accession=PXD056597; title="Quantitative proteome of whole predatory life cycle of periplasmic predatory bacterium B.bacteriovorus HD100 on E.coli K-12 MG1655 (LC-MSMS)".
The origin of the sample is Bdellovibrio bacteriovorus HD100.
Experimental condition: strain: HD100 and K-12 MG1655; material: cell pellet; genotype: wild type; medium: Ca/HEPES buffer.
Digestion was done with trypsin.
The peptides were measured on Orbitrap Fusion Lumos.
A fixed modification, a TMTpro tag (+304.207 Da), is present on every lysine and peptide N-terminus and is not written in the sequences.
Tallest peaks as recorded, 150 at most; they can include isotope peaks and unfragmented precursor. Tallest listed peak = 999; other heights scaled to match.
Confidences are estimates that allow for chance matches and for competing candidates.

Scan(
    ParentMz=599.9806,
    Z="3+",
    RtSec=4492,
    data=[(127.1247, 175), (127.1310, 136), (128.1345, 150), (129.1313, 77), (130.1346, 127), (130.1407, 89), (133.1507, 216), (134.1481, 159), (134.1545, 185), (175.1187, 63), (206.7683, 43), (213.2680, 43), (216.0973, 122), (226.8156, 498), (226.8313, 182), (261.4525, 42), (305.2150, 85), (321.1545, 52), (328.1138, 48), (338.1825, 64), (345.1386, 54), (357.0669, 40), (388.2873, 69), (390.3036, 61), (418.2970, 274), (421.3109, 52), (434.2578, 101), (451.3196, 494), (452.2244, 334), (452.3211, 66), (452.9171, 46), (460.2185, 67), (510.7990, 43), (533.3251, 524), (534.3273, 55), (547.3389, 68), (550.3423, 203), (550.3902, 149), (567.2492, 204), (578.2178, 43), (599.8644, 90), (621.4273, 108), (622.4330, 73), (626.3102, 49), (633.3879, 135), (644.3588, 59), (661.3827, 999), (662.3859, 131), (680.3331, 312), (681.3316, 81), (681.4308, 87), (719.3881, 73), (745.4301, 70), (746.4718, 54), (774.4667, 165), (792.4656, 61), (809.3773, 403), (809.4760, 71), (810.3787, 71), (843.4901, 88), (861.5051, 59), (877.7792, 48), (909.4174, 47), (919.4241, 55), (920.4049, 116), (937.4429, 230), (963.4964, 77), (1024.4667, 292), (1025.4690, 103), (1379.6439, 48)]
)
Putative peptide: IDQLSQELDNYR [99%]
Monoisotopic mass: 1796.9229 Da; Precursor mass error: -1.6 ppm; Matched intensity: 68%; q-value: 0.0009; Neutral mass: 1796.920 Da; Order not shown by the fragments: none
Fragment matches: y1 175.1187, y2 338.1825, y3 452.2244, y4 567.2492, y5 680.3331, y6 809.3773, y7 937.4429, y8 1024.4667, b1 418.2970, b2 533.3251, b3 661.3827, b4 774.4667, b5 861.5051, y2-NH3 321.1545, y7-H2O 919.4241, y7-NH3 920.4049, y7-H2O++ 460.2185, b3-NH3 644.3588, b5-H2O 843.4901, a1 390.3036, a3 633.3879, a4 746.4718, internal-SQ 216.0973, internal-SQE 345.1386, cleaved tag 305.2150, reporter ion 127.1247, reporter ion 127.1310, reporter ion 128.1345, reporter ion 129.1313, reporter ion 130.1346, reporter ion 130.1407, reporter ion 133.1507, reporter ion 134.1481, reporter ion 134.1545, b2 iso1 534.3273, b3 iso1 662.3859, y5 iso1 681.3316, y6 iso1 810.3787, y8 iso1 1025.4690